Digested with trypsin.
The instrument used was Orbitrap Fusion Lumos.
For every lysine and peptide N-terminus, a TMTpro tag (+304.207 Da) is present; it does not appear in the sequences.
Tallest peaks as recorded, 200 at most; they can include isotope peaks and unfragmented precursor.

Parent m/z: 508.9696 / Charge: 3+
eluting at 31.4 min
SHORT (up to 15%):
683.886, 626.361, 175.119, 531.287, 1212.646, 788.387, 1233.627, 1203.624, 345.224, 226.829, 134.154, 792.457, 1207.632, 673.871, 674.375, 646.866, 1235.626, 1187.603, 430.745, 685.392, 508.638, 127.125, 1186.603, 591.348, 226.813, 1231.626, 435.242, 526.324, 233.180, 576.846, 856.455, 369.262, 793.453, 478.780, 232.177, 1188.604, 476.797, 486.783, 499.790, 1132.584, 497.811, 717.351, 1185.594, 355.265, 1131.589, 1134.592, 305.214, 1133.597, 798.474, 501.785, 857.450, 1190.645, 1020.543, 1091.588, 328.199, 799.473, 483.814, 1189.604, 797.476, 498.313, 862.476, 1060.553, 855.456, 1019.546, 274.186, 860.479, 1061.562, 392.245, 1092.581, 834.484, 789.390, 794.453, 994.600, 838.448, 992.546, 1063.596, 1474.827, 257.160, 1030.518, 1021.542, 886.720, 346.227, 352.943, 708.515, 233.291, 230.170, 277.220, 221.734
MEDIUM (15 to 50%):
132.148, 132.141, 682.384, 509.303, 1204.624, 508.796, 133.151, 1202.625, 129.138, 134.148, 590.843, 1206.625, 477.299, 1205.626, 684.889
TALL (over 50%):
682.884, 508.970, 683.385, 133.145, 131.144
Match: KAGEGEAVR, probability 99%
Mods: only the fixed ones
Formula: C53[13C]14H115N15[15N]4O20
Monoisotopic mass: 1523.8917 Da
Precursor error: -3.1 ppm
Explained intensity: 46%
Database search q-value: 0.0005
Neutral mass: 1523.887 Da
Peaks accounted for:
508.970 p+++
133.145 tag reporter
131.144 tag reporter
132.148 tag reporter
132.141 tag reporter
509.303 p+++ M+1
133.151 tag reporter
129.138 tag reporter
134.148 tag reporter
590.843 b(6)++
626.361 b(7)++
175.119 y(1)
531.287 y(5)
788.387 y(8)
345.224 y(3)
134.154 tag reporter
127.125 tag reporter
591.348 b(6)++ M+1
526.324 b(5)++
369.262 b(1)++
497.811 b(4)++
717.351 y(7)
305.214 cleaved tag
328.199 y(3)-NH3
498.313 b(4)++ M+1
274.186 y(2)
789.390 y(8) M+1
257.160 y(2)-NH3
346.227 y(3) M+1